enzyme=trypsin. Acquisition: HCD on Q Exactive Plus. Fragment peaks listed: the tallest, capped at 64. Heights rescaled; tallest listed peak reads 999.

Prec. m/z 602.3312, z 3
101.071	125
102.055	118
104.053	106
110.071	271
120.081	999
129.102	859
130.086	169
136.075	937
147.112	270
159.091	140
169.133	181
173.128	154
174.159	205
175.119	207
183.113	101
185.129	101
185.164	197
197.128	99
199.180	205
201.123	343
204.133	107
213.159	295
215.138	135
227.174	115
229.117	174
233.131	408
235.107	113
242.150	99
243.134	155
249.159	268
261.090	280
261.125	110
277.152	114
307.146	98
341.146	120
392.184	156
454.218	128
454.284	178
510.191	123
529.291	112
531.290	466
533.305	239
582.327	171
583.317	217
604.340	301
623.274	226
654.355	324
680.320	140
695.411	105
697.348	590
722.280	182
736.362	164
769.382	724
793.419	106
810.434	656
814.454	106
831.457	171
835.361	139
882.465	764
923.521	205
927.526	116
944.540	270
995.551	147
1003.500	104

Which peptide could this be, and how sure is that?
DLKPENILLDEAGHIK [near certain]

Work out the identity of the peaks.
y1 +K	147.112
y6	654.355
y7 +D	769.382
y8 +L	882.465
y9 +L	995.551
b2 +DL	229.117
b6	697.348
b7 +I	810.434
b8 +L	923.521
y1-H2O	129.102
y1-NH3	130.086
b6-NH3	680.320
a2	201.123
int. PEN	341.146
immonium E	102.055
immonium H	110.071